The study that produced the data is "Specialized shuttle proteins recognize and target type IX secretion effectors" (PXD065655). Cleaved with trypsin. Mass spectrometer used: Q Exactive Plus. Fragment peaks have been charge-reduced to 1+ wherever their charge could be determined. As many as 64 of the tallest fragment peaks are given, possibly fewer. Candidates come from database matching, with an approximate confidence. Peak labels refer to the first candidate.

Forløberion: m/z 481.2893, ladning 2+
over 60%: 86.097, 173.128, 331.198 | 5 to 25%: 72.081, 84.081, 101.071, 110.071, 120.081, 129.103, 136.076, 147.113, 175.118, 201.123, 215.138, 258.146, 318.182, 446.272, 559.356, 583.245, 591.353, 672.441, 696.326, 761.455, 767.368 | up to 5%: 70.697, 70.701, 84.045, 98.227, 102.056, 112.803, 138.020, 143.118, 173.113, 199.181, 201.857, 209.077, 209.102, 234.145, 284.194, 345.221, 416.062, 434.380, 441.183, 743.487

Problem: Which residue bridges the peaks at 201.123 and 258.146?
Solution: Peak-to-peak difference 57.023; matches glycine (G), residue mass 57.021.

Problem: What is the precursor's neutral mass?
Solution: Take the m/z, subtract 1.00728, multiply what remains by 2, and you get 960.564 Da.

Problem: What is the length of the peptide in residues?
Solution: It has 9 residues.

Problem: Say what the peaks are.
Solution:
y1: 147.113
y2: 234.145
y3: 331.198
y5: 591.353
y7: 761.455
b2: 201.123
b3: 258.146
y1-18: 129.103
a2: 173.128
int GIF: 318.182
imm V: 72.081
imm K-17: 84.081
imm L/I: 86.097
imm F: 120.081

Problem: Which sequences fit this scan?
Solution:
1. TVGIFIPSK [almost certain, 99%]

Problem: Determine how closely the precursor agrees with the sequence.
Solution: The error is -0.4 ppm, given a calculated m/z of 481.2895.